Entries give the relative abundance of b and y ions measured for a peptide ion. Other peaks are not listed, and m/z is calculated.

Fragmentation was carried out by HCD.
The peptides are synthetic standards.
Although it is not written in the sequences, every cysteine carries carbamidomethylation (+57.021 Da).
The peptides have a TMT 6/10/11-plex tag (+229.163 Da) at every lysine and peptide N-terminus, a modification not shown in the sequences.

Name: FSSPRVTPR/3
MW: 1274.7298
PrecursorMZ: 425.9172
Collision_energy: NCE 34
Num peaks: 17
175.119 54 y1
187.113 1 y3^2
236.648 1 y4^2
272.172 20 y2
363.224 11 y6^2
373.219 22 y3
377.239 12 b1
402.732 45 b5^2
406.741 4 y7^2
450.257 16 y8^2
452.266 28 b6^2
464.271 28 b2
472.288 39 y4
502.790 100 b7^2
551.303 55 b3
804.457 1 b5
1004.573 3 b7

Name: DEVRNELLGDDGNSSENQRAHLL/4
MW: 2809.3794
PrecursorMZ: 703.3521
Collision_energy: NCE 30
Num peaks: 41
132.102 4 y1
245.186 26 y2
345.197 14 b1
365.208 8 b4^2
382.245 8 y3
422.230 2 b5^2
426.246 8 y7^2
453.282 4 y4
474.240 15 b2
486.751 18 b6^2
490.767 5 y8^2
534.283 5 y9^2
543.293 18 b7^2
573.308 2 b3
575.943 12 y16^3
577.799 6 y10^2
599.835 39 b8^2
609.383 8 y5
628.346 11 b9^2
634.821 2 y11^2
663.331 9 y12^2
685.859 48 b10^2
720.845 4 y13^2
737.442 6 y6
743.373 59 b11^2
771.883 50 b12^2
778.358 2 y14^2
779.723 8 y21^3
786.709 48 b19^3
806.869 5 y15^2
810.388 66 b20^3
828.905 48 b13^2
851.485 15 y7
856.074 100 b21^3
863.411 12 y16^2
872.421 10 b14^2
915.937 4 b15^2
1037.480 2 b17^2
1067.559 9 y9
1101.509 2 b18^2
1154.591 4 y10

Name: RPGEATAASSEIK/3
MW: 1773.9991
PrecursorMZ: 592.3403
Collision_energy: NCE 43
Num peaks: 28
193.639 2 b1^2
270.676 2 b3^2
335.198 19 b4^2
370.716 9 b5^2
376.276 100 y1
386.271 19 b1
421.240 40 b6^2
456.759 49 b7^2
489.360 66 y2
492.277 33 b8^2
535.793 20 b9^2
579.309 8 b10^2
618.402 24 y3
643.831 13 b11^2
669.388 10 b4
700.373 2 b12^2
705.434 29 y4
740.425 4 b5
792.466 30 y5
841.473 10 b6
863.504 13 y6
912.510 10 b7
934.541 5 y7
983.547 3 b8
1070.579 3 b9
1157.611 2 b10
1286.654 7 b11
1389.742 1 y12